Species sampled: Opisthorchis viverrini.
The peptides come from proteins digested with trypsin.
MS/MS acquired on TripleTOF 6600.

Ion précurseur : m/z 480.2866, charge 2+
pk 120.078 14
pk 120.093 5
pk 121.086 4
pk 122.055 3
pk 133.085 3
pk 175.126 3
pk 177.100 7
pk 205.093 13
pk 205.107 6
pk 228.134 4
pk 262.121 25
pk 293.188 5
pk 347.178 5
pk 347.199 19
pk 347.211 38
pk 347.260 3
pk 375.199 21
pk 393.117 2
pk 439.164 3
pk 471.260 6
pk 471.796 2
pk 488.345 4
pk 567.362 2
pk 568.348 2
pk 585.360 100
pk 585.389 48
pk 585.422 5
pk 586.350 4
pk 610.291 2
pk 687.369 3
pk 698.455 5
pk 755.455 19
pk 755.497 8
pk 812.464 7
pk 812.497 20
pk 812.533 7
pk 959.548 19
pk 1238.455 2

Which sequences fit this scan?
FGGLPSLIR
Est. probability: 99%

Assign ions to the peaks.
175.126 y_1
585.360 y_5
293.188 y_5++
698.455 y_6
755.497 y_7
812.497 y_8
205.093 b_2
262.121 b_3
375.199 b_4
567.362 y_5-H2O
568.348 y_5-NH3
177.100 a_2
347.211 a_4
228.134 internal GGL
120.078 imm(F)

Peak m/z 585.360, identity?
The ion y_5 accounts for m/z 585.360: the last 5 residues (PSLIR), charge 1+.

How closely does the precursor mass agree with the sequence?
Computed m/z 480.2873, giving -1.4 ppm error.

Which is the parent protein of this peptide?
Glycosyl hydrolase, family 31 (X801_01528, A0A1S8X760), residues 146 to 154; the same sequence is also encoded elsewhere (other genes: 1).

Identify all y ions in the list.
y1, y5, y6, y7 and y8.